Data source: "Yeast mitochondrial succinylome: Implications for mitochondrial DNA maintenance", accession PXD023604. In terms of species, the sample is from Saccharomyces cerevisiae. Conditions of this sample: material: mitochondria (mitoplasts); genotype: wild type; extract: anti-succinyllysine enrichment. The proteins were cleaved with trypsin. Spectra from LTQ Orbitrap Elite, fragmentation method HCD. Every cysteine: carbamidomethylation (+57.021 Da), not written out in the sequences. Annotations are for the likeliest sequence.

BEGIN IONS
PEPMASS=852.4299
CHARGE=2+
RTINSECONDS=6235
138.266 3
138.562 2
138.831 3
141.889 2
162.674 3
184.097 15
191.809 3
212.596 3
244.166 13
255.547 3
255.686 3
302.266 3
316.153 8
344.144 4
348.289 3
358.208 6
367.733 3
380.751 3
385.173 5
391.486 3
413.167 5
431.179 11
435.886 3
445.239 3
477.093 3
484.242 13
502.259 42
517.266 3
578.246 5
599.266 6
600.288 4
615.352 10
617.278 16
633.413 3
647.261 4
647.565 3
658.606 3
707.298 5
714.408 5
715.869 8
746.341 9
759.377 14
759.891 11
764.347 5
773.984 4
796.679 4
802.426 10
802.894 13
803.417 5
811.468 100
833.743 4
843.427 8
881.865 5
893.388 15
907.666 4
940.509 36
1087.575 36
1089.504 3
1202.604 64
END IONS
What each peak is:
244.166: y2 +PK
358.208: y3 +N
445.239: y4 +S
615.352: y6 +IG
714.408: y7 +V
811.468: y8 +P
940.509: y9 +E
1087.575: y10 +F
715.869: y12^2 +K[Succinyl]D
759.377: y13^2 +S
802.894: y14^2 +S
617.278: b5
764.347: b6 +F
893.388: b7 +E
1089.504: b9 +PV
1202.604: b10 +I
484.242: b4-H2O
599.266: b5-H2O
746.341: b6-H2O
843.427: prec-H2O^2
316.153: int(SK[Succinyl])
344.144: int(K[Succinyl]D)
413.167: int(SK[Succinyl]D-H2O)
431.179: int(SK[Succinyl]D)
578.246: int(SK[Succinyl]DF)
Proposed sequence: VSSK[Succinyl]DFEPVIGSNPK
Est. probability: 90%
Modified residues: succinylation on K4
Chemical formula: C75H118N18O27
Calculated mass: 1702.8414 Da
Cleavages seen: 12 of 14
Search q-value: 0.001
Protein: Uncharacterized protein YKL065W-A (YKL065W-A, Q2V2P2)
Location: 17-31
Protein's organism: Saccharomyces cerevisiae
Measured neutral mass: 1702.845 Da
Termini: one end was not made by the enzyme